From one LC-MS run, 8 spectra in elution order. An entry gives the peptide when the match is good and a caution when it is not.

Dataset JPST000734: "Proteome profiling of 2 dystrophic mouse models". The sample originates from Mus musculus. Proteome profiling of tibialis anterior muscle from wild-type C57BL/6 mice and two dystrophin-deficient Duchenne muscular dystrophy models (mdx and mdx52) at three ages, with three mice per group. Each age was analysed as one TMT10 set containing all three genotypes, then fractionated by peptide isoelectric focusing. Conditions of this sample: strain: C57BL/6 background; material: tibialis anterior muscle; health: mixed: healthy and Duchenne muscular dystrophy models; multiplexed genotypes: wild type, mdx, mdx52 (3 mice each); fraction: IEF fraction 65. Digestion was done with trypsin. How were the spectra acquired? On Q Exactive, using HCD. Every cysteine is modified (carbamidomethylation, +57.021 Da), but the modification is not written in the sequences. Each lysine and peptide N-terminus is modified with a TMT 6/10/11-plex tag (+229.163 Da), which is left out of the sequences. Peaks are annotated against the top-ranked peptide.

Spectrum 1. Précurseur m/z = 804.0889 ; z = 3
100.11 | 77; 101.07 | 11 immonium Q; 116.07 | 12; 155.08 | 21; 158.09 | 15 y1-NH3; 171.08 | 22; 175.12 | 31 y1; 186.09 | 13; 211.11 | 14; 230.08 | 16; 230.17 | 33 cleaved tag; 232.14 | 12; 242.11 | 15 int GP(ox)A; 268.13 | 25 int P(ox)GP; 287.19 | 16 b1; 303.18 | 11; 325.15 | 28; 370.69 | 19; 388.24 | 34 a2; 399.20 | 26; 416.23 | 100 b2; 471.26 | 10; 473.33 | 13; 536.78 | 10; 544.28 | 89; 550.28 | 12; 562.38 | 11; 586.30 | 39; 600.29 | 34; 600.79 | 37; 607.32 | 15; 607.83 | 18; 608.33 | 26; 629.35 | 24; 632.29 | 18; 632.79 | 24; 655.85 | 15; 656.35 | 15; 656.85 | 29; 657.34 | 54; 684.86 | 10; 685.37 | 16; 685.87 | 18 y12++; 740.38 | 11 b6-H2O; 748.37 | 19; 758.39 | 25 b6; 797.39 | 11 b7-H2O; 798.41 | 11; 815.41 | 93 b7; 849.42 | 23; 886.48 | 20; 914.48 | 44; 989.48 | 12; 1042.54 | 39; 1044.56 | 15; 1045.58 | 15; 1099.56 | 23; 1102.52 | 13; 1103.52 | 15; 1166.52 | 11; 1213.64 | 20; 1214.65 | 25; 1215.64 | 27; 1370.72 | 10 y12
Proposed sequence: GETGP(ox)AGPQGAP(ox)GPAGEEGKR (35%)

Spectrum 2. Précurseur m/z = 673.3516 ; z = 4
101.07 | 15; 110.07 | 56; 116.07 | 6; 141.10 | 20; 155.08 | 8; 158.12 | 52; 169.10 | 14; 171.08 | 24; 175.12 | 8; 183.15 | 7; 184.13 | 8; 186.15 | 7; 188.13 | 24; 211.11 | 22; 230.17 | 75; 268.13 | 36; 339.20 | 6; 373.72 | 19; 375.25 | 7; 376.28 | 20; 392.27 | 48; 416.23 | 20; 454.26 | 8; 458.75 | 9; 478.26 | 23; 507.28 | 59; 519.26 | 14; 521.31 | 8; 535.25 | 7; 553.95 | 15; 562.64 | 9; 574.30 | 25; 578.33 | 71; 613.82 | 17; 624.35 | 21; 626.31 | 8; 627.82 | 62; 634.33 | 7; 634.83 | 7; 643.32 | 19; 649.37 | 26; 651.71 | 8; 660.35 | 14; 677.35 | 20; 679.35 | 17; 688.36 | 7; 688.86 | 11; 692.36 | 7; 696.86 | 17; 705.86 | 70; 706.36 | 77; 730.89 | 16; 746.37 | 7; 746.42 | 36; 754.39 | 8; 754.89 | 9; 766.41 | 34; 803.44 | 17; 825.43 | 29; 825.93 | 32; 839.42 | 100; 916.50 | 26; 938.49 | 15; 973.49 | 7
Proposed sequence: unassigned

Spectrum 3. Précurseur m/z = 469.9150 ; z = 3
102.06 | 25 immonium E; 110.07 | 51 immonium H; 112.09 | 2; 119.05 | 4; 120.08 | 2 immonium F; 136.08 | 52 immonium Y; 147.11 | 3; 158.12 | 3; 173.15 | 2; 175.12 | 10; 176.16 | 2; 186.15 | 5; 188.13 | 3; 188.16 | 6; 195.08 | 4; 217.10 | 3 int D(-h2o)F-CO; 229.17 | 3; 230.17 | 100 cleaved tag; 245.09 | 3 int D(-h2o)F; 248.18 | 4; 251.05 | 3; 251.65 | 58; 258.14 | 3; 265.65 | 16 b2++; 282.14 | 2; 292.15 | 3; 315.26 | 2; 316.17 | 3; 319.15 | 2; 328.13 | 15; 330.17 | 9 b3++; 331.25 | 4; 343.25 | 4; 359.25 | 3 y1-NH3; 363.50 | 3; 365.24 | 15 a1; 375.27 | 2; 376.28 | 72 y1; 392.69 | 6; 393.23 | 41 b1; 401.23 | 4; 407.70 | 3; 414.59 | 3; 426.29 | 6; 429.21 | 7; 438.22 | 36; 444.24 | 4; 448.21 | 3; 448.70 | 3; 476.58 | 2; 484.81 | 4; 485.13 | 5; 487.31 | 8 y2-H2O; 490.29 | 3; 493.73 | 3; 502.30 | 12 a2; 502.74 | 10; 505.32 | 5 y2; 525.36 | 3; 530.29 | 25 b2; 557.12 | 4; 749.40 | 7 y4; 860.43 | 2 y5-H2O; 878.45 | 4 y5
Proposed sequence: YHED(-h2o)FEK (85%)
PTMs: dehydration on D4
Theoretical neutral mass: 1406.7236 Da
Precursor mass error: -0.3 ppm
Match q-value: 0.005

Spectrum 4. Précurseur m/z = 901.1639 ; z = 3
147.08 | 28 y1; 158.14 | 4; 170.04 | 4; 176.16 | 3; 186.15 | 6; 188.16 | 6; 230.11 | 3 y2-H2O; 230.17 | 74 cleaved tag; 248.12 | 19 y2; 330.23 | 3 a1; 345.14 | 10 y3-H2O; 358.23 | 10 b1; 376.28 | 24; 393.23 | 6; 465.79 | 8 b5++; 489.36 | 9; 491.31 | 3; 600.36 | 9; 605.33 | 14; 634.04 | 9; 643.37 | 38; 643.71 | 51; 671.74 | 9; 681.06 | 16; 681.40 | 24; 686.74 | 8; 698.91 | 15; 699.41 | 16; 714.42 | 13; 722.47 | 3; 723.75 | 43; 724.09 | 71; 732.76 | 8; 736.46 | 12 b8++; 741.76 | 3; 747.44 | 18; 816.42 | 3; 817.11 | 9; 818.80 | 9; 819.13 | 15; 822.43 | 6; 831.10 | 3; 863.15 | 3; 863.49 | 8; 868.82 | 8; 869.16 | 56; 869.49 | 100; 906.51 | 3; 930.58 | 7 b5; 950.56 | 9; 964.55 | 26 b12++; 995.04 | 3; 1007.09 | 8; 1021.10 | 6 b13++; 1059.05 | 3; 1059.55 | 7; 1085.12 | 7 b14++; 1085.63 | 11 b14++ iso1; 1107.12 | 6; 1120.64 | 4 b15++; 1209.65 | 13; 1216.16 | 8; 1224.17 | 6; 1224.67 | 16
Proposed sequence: QGASKPSKPTEEIQAVDTQ (85%)
PTMs: only the fixed ones
Theoretical neutral mass: 2700.4903 Da
Precursor mass error: -7.5 ppm
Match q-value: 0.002

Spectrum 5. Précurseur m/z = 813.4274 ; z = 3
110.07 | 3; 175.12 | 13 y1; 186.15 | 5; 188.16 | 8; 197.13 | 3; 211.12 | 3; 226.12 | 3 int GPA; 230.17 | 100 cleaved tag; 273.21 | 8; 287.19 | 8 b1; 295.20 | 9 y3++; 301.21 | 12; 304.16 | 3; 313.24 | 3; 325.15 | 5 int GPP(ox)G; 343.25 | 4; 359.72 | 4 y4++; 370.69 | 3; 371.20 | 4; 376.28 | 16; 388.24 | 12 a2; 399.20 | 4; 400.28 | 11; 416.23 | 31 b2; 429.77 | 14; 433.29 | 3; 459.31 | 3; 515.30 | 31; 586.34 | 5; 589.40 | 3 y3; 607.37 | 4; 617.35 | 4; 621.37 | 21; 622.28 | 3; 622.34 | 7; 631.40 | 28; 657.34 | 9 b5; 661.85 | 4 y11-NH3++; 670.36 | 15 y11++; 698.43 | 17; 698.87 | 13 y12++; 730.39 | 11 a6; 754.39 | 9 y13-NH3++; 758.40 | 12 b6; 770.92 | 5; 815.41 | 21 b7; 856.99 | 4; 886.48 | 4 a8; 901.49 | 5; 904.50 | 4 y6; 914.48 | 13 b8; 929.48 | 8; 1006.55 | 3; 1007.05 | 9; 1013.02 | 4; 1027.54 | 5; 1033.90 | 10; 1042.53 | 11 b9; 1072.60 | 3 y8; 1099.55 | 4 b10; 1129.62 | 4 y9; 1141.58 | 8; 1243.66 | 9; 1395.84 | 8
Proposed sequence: GEP(ox)GATGVQGPP(ox)GPAGEEGKR (70%)

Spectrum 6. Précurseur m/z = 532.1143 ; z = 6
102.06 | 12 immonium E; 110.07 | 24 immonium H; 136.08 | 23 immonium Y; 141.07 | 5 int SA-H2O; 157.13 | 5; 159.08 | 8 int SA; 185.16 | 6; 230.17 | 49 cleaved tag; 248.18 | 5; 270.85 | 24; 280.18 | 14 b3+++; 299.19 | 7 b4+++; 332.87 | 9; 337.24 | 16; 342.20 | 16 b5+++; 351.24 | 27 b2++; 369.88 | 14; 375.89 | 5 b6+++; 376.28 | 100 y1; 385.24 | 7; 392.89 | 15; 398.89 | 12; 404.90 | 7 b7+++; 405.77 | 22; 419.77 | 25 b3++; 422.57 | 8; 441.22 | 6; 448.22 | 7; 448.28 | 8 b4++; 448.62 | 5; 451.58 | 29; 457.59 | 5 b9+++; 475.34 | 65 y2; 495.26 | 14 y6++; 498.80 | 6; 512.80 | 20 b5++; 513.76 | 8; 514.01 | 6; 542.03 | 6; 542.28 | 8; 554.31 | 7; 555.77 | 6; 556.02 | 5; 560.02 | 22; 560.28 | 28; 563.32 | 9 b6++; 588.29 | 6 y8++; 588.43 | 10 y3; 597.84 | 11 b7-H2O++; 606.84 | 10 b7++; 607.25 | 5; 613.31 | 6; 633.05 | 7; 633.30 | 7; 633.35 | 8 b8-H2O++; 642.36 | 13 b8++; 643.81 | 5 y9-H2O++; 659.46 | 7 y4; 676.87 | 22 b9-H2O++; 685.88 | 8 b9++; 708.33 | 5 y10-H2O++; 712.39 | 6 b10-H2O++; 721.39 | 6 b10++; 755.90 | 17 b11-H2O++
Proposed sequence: NKHGETSASASLLEEADYEALVK plus a potassium ion in place of a proton (+37.956 Da), site not determined (90%)

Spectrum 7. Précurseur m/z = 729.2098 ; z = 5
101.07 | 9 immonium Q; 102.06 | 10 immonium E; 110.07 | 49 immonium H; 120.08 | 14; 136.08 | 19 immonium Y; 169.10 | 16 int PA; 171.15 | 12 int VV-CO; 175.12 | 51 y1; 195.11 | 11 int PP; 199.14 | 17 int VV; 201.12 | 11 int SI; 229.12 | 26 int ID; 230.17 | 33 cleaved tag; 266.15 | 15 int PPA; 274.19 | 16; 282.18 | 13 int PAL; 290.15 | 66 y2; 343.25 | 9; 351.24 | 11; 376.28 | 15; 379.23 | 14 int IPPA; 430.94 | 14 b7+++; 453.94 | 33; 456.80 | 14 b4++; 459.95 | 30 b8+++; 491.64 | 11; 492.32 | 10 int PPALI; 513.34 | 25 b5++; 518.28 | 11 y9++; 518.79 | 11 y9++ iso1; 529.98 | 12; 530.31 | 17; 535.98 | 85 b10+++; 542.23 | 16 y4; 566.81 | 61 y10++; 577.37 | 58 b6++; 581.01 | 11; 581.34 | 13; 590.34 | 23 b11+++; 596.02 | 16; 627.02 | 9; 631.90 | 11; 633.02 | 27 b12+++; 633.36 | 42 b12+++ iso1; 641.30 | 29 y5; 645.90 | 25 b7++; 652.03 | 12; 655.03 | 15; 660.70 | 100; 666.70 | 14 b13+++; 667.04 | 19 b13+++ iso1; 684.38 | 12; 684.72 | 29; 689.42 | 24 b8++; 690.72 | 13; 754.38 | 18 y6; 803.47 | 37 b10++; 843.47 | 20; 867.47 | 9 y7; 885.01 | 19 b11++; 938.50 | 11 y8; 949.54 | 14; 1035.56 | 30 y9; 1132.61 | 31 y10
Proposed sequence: EKPVIQHSIDYQTAVVEIPPALIVHDDR isolated at M+1 (98%)
PTMs: only the fixed ones
Theoretical neutral mass: 3640.0030 Da
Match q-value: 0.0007

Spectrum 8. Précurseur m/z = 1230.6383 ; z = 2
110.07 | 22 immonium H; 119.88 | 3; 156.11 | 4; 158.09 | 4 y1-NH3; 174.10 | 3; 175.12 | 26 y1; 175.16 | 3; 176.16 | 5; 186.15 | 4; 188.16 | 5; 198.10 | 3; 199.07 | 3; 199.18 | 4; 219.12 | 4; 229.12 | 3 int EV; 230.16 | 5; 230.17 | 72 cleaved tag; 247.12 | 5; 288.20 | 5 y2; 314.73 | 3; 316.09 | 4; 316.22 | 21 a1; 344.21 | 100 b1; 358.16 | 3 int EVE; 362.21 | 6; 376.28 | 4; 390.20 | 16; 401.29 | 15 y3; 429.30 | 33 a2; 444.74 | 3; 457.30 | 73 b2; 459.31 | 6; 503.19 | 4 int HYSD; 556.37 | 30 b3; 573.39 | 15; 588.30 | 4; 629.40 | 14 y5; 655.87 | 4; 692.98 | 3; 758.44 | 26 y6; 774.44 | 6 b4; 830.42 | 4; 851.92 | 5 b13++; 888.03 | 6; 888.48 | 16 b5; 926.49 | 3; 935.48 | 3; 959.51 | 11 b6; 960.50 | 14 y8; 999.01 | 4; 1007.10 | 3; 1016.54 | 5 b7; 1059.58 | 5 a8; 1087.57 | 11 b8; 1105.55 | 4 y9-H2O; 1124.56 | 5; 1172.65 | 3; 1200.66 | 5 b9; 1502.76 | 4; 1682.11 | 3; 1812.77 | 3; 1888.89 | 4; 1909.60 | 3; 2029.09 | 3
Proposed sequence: NLVW(diox)NAGALHYSDEVEIIR (90%)
PTMs: dioxidation on W4
Theoretical neutral mass: 2459.2648 Da
Precursor mass error: -1.1 ppm
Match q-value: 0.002